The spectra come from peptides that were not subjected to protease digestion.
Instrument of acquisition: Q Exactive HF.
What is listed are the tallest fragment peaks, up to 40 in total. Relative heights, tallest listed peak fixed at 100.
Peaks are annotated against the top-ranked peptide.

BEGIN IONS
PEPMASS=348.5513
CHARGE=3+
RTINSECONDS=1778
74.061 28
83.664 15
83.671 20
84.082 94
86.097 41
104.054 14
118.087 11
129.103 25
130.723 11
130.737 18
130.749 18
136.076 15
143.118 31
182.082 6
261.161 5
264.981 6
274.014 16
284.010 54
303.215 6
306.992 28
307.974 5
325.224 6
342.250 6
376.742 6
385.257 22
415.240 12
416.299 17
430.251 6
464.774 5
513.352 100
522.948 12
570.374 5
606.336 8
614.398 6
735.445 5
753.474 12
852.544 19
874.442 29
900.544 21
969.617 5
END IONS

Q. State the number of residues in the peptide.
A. Residue count: 9.

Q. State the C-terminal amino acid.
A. That is lysine (K).

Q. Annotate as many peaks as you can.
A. y1²⁺ +K 74.061, y2 +R 303.215, y3 +I 416.299, y4 +P 513.352, y5 +T 614.398, b4 430.251, y1-H2O 129.103, imm. K-NH3 84.082, imm. L/I 86.097, imm. M 104.054

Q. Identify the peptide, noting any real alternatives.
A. KLGMTPIRK (confidence 99%)

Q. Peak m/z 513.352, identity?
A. The identity of the m/z 513.352 peak is y4: the last 4 residues (PIRK), charge 1+.

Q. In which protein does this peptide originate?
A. Structural maintenance of chromosomes flexible hinge domain-containing protein 1 (SMCHD1, A6NHR9), residues 1958 to 1966.

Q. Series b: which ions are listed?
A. b4.